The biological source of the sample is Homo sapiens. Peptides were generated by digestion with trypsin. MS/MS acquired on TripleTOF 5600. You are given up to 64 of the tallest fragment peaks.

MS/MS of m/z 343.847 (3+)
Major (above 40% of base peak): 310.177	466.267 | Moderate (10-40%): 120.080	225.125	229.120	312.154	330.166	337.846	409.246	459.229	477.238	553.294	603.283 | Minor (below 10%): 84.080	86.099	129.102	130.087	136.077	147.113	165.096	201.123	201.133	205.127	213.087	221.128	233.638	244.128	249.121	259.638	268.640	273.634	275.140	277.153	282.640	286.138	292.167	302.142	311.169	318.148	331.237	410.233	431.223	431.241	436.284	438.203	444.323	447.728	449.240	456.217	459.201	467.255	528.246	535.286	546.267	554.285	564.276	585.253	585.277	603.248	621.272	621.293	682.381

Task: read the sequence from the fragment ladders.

The neutral mass calculated from the precursor m/z 343.847 and charge 3+ is 1028.519 Da.

y series read C-terminus first; origin at water plus a proton (19.018):
y1 147.113: +128.095 = K
y2 310.177: +163.064 = Y
y3 409.246: +99.069 = V
y4 466.267: +57.021 = G
y5 553.294: +87.027 = S
Last y ion to whole peptide (MH+): 476.23 = residues left unassigned

b series, reading in from the N-terminus, initial value a proton (1.007):
b2 229.120: +228.113 = a gap that may be D + L/I, or E + V, or M + P (this step gives no order)
b3 330.166: +101.046 = T
b4 477.238: +147.072 = F
b5 564.276: +87.038 = S
b6 621.293: +57.017 = G
What remains between the final b ion and the whole peptide (MH+, less water)? 390.22 = residues left unassigned

So far the sequence reads [228.113 Da]TFSGVYK, with masses in place of the unread parts.

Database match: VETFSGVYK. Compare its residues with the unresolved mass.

228.113 = VE (calculated 228.111)
Total: 1028.518 Da calculated, 1028.519 Da from the precursor.

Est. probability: 0.99
Annotated peaks: 84.080 -> K-NH3 immonium, 120.080 -> F immonium, 129.102 -> y1-H2O, 130.087 -> y1-NH3, 136.077 -> Y immonium, 147.113 -> y1, 201.123 -> a2, 205.127 -> y3++, 225.125 -> y4-NH3++, 229.120 -> b2, 233.638 -> y4++, 244.128 -> int SGV, 268.640 -> y5-NH3++, 277.153 -> y5++, 292.167 -> y2-H2O, 310.177 -> y2, 312.154 -> b3-H2O, 330.166 -> b3, 337.846 -> parent-H2O+++, 409.246 -> y3, 449.240 -> y4-NH3, 459.229 -> b4-H2O, 466.267 -> y4, 477.238 -> b4, 535.286 -> y5-H2O, 553.294 -> y5, 564.276 -> b5, 603.283 -> b6-H2O, 621.293 -> b6